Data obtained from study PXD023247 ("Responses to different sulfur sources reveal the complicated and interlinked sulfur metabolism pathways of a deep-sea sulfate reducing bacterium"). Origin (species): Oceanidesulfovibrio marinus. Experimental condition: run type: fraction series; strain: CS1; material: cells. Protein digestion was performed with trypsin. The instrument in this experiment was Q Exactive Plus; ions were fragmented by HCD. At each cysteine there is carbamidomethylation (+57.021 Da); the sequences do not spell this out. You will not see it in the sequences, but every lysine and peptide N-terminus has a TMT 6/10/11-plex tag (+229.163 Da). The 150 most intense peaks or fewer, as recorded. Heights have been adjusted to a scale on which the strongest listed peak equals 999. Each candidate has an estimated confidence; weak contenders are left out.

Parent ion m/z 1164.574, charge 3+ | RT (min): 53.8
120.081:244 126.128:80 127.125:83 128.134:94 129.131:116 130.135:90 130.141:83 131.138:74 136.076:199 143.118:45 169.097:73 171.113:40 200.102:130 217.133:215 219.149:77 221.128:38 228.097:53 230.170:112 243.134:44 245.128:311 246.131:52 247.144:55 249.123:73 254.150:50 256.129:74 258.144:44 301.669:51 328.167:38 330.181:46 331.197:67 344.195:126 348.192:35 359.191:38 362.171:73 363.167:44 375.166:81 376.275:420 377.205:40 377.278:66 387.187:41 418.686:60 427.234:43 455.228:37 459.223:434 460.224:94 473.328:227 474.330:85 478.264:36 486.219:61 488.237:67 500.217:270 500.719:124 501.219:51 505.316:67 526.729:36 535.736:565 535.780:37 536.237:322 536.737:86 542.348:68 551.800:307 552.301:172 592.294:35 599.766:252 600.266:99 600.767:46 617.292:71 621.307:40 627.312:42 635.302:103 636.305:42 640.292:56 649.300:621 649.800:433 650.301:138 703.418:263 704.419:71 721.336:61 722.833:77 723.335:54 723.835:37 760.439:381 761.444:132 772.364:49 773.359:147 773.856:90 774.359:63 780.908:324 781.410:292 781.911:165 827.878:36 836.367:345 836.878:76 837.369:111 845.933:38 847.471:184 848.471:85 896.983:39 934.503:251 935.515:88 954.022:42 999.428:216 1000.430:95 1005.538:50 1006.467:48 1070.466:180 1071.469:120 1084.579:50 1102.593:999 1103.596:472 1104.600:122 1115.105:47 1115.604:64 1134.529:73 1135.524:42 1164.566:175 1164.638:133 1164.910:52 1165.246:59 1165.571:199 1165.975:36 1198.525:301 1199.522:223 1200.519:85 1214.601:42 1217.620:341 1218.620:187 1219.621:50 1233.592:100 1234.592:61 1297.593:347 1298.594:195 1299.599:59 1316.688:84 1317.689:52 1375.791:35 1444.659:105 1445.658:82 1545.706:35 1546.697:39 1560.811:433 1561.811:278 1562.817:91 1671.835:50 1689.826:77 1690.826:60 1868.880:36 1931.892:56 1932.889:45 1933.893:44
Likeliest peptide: M[+15.9949]SQEDYAQVFTSGIEPFVDPASSGPTEK
Posterior probability: 99%
Not ruled out: none found
Molecular formula: C148[13C]8H237N33[15N]2O53S; Monoisotopic mass: 3490.6856 Da; Share of listed intensity explained: 70%; Backbone bonds with an ion: 21 of 27; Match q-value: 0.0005; Stretches of unproven order: S2-Q3, S12-E15, P16-F17, P25-T26
Annotated peaks:
120.081 immonium F
126.128 reporter
127.125 reporter
128.134 reporter
129.131 reporter
130.135 reporter
130.141 reporter
131.138 reporter
136.076 immonium Y
143.118 GI-CO internal
169.097 PA internal
171.113 GI internal
200.102 AQ internal
217.133 PF-CO internal
219.149 VF-CO internal
221.128 FT-CO internal
230.170 cleaved tag
243.134 IE internal
245.128 PF internal
246.131 PF internal iso1
247.144 VF internal
249.123 FT internal
256.129 PAS internal
258.144 SGI internal
330.181 VFT-H2O internal
344.195 PFV internal
348.192 VFT internal
359.191 TSGI internal
362.171 FVD internal
363.167 YAQ internal
376.275 y1
377.205 b1
377.278 y1 iso1
387.187 SGIE internal
459.223 PFVD internal
460.224 PFVD internal iso1
505.316 y2
551.800 y9 2+
552.301 y9 2+ iso1
592.294 b3
627.312 PFVDPA internal
703.418 y4
704.419 y4 iso1
721.336 b4
760.439 y5
761.444 y5 iso1
772.364 b5-CH4SO
780.908 y13 2+
781.410 y13 2+ iso1
781.911 y13 2+ iso2
836.367 b5
837.369 b5 iso1
847.471 y6
848.471 y6 iso1
934.503 y7
999.428 b6
1000.430 b6 iso1
1005.538 y8
1006.467 b7-CH4SO
1070.466 b7
1071.469 b7 iso1
1084.579 y9-H2O
1102.593 y9
1103.596 y9 iso1
1104.600 y9 iso2
1134.529 b8-CH4SO
1135.524 b8-CH4SO iso1
1164.566 parent 3+
1164.910 parent 3+ iso1
1165.246 parent 3+ iso2
1165.571 parent 3+ iso3
1198.525 b8
1199.522 b8 iso1
1200.519 b8 iso2
1217.620 y10
1218.620 y10 iso1
1219.621 y10 iso2
1233.592 b9-CH4SO
1234.592 b9-CH4SO iso1
1297.593 b9
1298.594 b9 iso1
1299.599 b9 iso2
1316.688 y11
1317.689 y11 iso1
1444.659 b10
1445.658 b10 iso1
1545.706 b11
1546.697 b11 iso1
1560.811 y13
1561.811 y13 iso1
1562.817 y13 iso2
1671.835 y14-H2O
1931.892 b15
1932.889 b15 iso1
1933.893 b15 iso2